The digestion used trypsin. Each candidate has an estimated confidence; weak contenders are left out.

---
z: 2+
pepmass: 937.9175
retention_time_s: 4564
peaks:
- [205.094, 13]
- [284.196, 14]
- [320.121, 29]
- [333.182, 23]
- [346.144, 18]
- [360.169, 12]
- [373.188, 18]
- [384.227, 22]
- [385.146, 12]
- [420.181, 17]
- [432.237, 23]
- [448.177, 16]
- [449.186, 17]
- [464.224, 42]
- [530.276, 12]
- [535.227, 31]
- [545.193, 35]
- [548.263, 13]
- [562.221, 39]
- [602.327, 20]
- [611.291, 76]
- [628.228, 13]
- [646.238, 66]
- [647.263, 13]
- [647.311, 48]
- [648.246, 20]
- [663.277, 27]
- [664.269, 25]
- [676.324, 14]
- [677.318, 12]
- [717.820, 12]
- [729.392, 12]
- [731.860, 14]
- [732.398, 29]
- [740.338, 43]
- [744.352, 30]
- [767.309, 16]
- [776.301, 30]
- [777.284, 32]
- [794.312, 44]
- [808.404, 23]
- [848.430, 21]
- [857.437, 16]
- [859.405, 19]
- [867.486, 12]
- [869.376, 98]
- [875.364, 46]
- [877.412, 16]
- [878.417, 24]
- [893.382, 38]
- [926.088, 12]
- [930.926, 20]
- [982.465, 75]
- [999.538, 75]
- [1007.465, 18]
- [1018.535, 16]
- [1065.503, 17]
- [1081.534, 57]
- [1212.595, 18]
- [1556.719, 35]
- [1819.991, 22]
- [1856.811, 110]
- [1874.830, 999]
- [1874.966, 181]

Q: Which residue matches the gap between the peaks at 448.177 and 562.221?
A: A difference of 114.044 is observed; it matches asparagine (N), residue mass 114.043.

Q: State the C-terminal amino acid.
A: Arginine (R).

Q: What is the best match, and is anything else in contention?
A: FGN(deam)AGNTMVIEEFMTGR
Assignment confidence: 98%
Other candidates: none in contention

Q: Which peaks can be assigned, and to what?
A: 333.18 [y3] | 464.22 [y4] | 611.29 [y5] | 740.34 [y6] | 869.38 [y7] | 982.47 [y8] | 1081.53 [y9] | 1212.60 [y10] | 205.09 [b2] | 320.12 [b3] | 448.18 [b5] | 562.22 [b6] | 663.28 [b7] | 794.31 [b8] | 893.38 [b9] | 545.19 [b6-NH3] | 646.24 [b7-NH3] | 776.30 [b8-H2O] | 777.28 [b8-NH3] | 875.36 [b9-H2O] | 1874.83 [p]